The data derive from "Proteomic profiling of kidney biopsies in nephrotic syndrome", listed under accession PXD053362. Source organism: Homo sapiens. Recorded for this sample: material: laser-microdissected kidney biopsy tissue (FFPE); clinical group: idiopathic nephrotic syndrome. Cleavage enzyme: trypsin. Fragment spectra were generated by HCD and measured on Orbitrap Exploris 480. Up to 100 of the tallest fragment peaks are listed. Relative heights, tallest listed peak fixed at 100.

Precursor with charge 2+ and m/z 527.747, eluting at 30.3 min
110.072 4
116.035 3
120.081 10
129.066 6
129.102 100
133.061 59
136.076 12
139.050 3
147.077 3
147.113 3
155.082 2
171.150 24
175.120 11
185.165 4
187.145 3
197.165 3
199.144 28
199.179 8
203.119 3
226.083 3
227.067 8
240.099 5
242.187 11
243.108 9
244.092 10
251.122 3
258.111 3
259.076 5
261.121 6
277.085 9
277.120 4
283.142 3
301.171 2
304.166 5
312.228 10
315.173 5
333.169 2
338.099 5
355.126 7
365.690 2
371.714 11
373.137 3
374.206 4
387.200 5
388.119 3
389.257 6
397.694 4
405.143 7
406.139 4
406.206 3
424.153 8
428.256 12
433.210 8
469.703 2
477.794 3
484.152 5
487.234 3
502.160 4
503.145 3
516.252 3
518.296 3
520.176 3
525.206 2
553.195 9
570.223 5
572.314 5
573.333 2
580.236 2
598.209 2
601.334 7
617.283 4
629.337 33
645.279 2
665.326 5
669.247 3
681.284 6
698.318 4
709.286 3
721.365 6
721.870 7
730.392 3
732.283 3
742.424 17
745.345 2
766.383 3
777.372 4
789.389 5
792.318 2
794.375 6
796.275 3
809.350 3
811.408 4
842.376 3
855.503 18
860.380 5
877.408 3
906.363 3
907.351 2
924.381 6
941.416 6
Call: IKFEM[Oxidation]EQN (confidence 99%)
Formula: C45H71N11O16S; Monoisotopic mass: 1053.4801 Da; Backbone bonds with an ion: 7 of 7; Taxon: Homo sapiens; Neutral mass: 1053.479 Da; Order taken from the database: none
Fragment ions:
y1+ 133.061
b2+ 242.187
imm(F) 120.081
y2-NH3+ 244.092
y2-H2O+ 243.108
int(FEM[Oxidation]E) 553.195
int(FEM[Oxidation]) 424.153
int(M[Oxidation]EQ) 405.143
b5-CH4SO+ 601.334
b6+ 794.375
b3+ 389.257
y2+ 261.121
y7-NH3+ 924.381
y7+ 941.416
b5+ 665.326
b6++ 397.694
b4+ 518.296
y4-NH3+ 520.176
y7-CH4SO+ 877.408
a6+ 766.383
y6-NH3+ 796.275
y1-NH3+ 116.035
y3-NH3+ 373.137
b5++ 333.169